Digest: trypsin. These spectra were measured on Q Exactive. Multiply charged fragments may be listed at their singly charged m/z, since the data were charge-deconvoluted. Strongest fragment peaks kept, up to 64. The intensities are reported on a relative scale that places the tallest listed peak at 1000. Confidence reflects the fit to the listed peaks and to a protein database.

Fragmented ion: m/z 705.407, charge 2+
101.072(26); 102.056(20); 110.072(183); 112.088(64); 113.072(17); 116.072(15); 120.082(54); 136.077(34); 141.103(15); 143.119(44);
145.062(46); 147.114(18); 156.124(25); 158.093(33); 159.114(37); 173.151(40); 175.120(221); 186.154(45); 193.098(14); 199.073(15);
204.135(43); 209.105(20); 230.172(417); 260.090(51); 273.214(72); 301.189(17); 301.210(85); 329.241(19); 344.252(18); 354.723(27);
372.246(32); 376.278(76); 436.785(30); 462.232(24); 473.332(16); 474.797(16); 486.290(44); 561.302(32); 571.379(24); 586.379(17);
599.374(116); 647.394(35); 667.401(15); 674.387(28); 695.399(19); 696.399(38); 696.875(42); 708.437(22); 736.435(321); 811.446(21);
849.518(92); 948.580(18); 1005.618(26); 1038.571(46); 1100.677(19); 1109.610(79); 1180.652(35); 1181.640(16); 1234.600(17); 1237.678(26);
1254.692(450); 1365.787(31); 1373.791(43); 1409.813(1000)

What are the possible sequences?
[+229.1629]-AAGGLHIVGTER
Reliability: very strong

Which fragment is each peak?
immonium E = 102.056, immonium H = 110.072, immonium R-NH3 = 112.088, y1-NH3 = 158.093, y1 = 175.120, intact tag = 230.172, a1 = 273.214, b1 = 301.210, a2 = 344.252, b2 = 372.246, y4 = 462.232, b8(2+) = 474.797, b4 = 486.290, y5 = 561.302, a5 = 571.379, b5 = 599.374, y6 = 674.387, parent-H2O(2+) = 696.399, a6 = 708.437, b6 = 736.435, y7 = 811.446, b7 = 849.518, b8 = 948.580, b9 = 1005.618, y10 = 1038.571, y11 = 1109.610, parent = 1409.813

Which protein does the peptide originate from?
Protein translocase subunit SecA (secA, Q0K6N3), residues 560 to 571.